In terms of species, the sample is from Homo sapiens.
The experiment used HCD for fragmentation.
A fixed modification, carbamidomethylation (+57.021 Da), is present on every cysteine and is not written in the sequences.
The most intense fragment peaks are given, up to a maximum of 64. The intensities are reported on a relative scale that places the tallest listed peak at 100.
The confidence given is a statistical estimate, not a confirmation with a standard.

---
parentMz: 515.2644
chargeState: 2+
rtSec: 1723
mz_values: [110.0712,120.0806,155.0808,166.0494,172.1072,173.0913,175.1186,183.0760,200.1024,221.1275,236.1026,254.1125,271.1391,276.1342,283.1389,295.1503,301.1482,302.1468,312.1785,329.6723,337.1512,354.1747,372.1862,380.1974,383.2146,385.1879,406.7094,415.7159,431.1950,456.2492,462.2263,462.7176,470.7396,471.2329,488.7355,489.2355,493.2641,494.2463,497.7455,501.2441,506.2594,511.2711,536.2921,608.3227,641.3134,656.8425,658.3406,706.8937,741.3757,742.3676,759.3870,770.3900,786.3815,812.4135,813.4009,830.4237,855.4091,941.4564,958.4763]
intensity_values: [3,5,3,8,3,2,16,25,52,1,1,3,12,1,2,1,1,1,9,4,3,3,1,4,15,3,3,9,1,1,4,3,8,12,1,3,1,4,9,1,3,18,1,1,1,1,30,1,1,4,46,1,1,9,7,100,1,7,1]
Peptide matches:
  AQATFQAHR (prob. 99%)
PTMs: none
Elemental formula: C44H68N16O13
Error: -0.9 ppm
From protein: Arfaptin-2 (ARFIP2, P53365)
Protein positions: 261-269
Species: Homo sapiens
Neutral mass: 1028.514 Da
Order not fixed by the main ion series: none
Assignments: 175.1186 [y1], 312.1785 [y2], 383.2146 [y3], 511.2711 [y4], 658.3406 [y5], 329.6723 [y5^2], 759.3870 [y6], 380.1974 [y6^2], 830.4237 [y7], 415.7159 [y7^2], 958.4763 [y8], 200.1024 [b2], 271.1391 [b3], 372.1862 [b4], 855.4091 [b8], 295.1503 [y2-NH3], 493.2641 [y4-H2O], 494.2463 [y4-NH3], 641.3134 [y5-NH3], 741.3757 [y6-H2O], 742.3676 [y6-NH3], 812.4135 [y7-H2O], 813.4009 [y7-NH3], 406.7094 [y7-H2O^2], 941.4564 [y8-NH3], 470.7396 [y8-H2O^2], 471.2329 [y8-NH3^2], 183.0760 [b2-NH3], 254.1125 [b3-NH3], 354.1747 [b4-H2O], 501.2441 [b5-H2O], 172.1072 [a2], 506.2594 [parent-H2O^2], 155.0808 [int AT-H2O], 173.0913 [int AT], 276.1342 [int FQ], 283.1389 [int QAT-H2O], 301.1482 [int QAT], 110.0712 [immonium H], 120.0806 [immonium F]